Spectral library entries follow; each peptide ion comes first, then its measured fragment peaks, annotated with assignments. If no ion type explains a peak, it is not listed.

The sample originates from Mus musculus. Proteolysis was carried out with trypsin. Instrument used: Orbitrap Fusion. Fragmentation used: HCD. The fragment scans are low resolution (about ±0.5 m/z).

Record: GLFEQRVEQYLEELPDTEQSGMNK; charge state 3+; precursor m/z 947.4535
120.2 27 imm F
129.1 74 y1-18
136.1 102 imm Y
147.2 26 y1
243.2 71 y2-18
261.1 51 y2
449.2 51 y4
536.3 100 y5
544.5 155 b9(2+)
553.9 307 y10(2+)
626.1 280 b10(2+)
664.3 80 y6
682.5 120 b11(2+)
747.0 202 b12(2+)
793.4 40 y7
811.6 113 b13(2+)
830.4 53 b7
894.4 93 y8
895.4 58 y8 isotope
959.5 105 b8
960.5 65 b8 isotope
1009.4 65 y9
1010.5 53 y9 isotope
1087.6 152 b9
1106.5 999 y10
1107.5 535 y10 isotope
1219.6 74 y11
1220.6 42 y11 isotope
1250.6 160 b10
1251.6 106 b10 isotope
1348.6 50 y12
1349.6 37 y12 isotope
1363.7 94 b11
1364.7 52 b11 isotope
1477.6 12 y13
1621.8 14 b13
1735.0 11 b14
ID confidence: 99%

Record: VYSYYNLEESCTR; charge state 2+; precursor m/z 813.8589
136.1 417 imm Y
175.1 274 y1
235.1 432 a2
263.1 223 b2
322.2 292 a3
332.2 145 b3-18
350.2 162 b3
466.3 113 y4
495.3 55 b4-18
595.3 133 y5
724.3 256 y6
725.3 84 y6 isotope
804.7 999 p-18(2+)
837.4 215 y7
951.4 484 y8
952.5 163 y8 isotope
1114.5 490 y9
1115.5 225 y9 isotope
1277.6 234 y10
1278.6 98 y10 isotope
1347.6 33 y11-17
1364.6 498 y11
1365.6 302 y11 isotope
ID confidence: 99%

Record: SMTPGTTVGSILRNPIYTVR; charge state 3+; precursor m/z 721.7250
136.1 43 imm Y
175.1 34 y1
191.1 113 a2
201.2 41 b2-18
219.1 134 b2
256.1 25 y2-18
274.1 24 y2
320.1 67 b3
357.2 30 y3-18
456.3 21 b5-18
609.5 117 y17-18(3+)
615.6 349 y17(3+)
643.2 122 y18-18(3+) or b13-17(2+)
649.3 127 y18(3+)
694.9 74 y12(2+)
715.9 41 p-18(3+)
744.6 90 y13(2+)
795.2 111 y14(2+)
845.7 122 y15(2+)
862.5 24 y7
874.3 285 y16(2+)
922.7 999 y17(2+)
973.3 189 y18(2+)
ID confidence: 99%